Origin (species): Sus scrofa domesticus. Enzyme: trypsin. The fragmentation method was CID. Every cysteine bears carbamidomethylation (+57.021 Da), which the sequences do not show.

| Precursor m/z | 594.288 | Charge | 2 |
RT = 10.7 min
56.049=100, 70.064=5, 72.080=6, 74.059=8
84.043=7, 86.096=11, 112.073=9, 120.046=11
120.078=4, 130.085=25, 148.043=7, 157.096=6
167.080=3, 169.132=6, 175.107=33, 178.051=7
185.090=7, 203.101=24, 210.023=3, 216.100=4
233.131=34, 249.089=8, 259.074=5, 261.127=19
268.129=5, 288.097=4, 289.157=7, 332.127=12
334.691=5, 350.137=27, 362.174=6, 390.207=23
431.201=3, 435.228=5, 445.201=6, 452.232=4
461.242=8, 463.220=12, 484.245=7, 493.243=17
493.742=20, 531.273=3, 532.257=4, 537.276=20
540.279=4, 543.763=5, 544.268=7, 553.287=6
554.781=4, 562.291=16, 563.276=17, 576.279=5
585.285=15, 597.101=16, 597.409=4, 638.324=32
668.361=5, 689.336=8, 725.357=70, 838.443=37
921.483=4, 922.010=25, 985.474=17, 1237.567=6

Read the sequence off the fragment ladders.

The precursor at m/z 594.288, charge 2+, has a neutral mass of 1186.561 Da.

y ions in order from the C-terminus, measured from water plus a proton (19.018):
y2 289.157: +270.139 = a gap (could be N + R, in either order)
y3 390.207: +101.050 = T
y4 537.276: +147.069 = F
y5 638.324: +101.048 = T
y6 725.357: +87.033 = S
y7 838.443: +113.086 = L/I
y8 985.474: +147.031 = M(+15.99)
Intact peptide (MH+) less the final y ion: 202.09 = a gap (could be A + M, or T + T, in either order)

b ions in order from the N-terminus, measured from a proton (1.007):
b2 203.101: +202.094 = a gap (could be A + M, or T + T, in either order)
b3 350.137: +147.036 = M(+15.99)
b4 463.220: +113.083 = L/I

Together the steps give {202.094}M(ox)LSTFT{270.139}, with each open stretch written as its mass. I and L are not distinguished.

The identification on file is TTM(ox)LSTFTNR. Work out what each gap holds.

202.094: TT, 202.095 by calculation
270.139: NR, 270.144 by calculation
Its calculated mass is 1186.565 Da, and the precursor gives 1186.561.

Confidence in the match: 0.99
Fragment ions: [(74.059, "a1"), (86.096, "immonium L/I"), (120.078, "immonium F"), (175.107, "a2"), (185.090, "b2-H2O"), (203.101, "b2"), (233.131, "int M(ox)L-CO"), (249.089, "int TM(ox)"), (261.127, "int M(ox)L"), (289.157, "y2"), (332.127, "b3-H2O"), (350.137, "b3"), (362.174, "int TM(ox)L"), (390.207, "y3"), (435.228, "a4"), (461.242, "y8-CH4SO^2"), (463.220, "b4"), (493.243, "y8^2"), (493.742, "y8^2 13C"), (537.276, "y4"), (543.763, "y9^2"), (562.291, "prec-CH4SO^2"), (585.285, "prec-H2O^2"), (638.324, "y5"), (725.357, "y6"), (838.443, "y7"), (985.474, "y8")]